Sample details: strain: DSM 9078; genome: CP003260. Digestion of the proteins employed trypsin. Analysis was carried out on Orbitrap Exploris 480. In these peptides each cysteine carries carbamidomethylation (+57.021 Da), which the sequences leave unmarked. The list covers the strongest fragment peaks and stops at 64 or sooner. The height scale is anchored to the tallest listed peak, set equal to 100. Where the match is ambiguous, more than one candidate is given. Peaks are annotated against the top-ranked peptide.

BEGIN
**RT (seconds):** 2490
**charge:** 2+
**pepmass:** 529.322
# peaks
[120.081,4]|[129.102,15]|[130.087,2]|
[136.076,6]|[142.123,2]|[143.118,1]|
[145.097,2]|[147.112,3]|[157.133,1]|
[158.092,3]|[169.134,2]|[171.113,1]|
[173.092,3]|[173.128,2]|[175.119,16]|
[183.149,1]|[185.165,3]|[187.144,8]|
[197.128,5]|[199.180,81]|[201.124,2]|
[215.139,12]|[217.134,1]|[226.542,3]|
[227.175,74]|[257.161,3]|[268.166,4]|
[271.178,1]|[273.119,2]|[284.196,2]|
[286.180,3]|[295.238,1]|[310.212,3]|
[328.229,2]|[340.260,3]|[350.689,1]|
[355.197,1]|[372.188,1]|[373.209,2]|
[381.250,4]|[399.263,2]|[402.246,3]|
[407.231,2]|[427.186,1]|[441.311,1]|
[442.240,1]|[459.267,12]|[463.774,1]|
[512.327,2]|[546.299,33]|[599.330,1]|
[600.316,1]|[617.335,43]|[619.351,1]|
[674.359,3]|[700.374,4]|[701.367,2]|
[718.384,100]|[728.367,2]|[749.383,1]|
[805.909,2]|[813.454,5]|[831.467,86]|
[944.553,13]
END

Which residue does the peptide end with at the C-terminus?
Arginine [R].

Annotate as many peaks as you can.
718.384 y8
831.467 y9
199.180 a2
227.175 b2
617.335 y7
546.299 y6
175.119 y1
944.553 y10
459.267 y5
215.139 IT internal
187.144 IT-CO internal
197.128 IT-H2O internal
813.454 y9-H2O
700.374 y8-H2O
340.260 b3
257.161 y2-NH3
173.092 TA internal
158.092 y1-NH3
402.246 y4
407.231 y9-H2O++
145.097 TA-CO internal
373.209 ITAS internal
273.119 ASGG internal
441.311 b4
442.240 y5-NH3
171.113 AV internal
350.689 y8-H2O++
463.774 y10-H2O++
143.118 AV-CO internal
599.330 y7-H2O

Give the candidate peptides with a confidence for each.
ILITASGGAVR
Est. probability: 0.99

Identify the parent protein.
1-deoxy-D-xylulose 5-phosphate reductoisomerase (dxr, H9UCY6), residues 156 to 166.

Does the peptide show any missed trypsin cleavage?
No missed sites.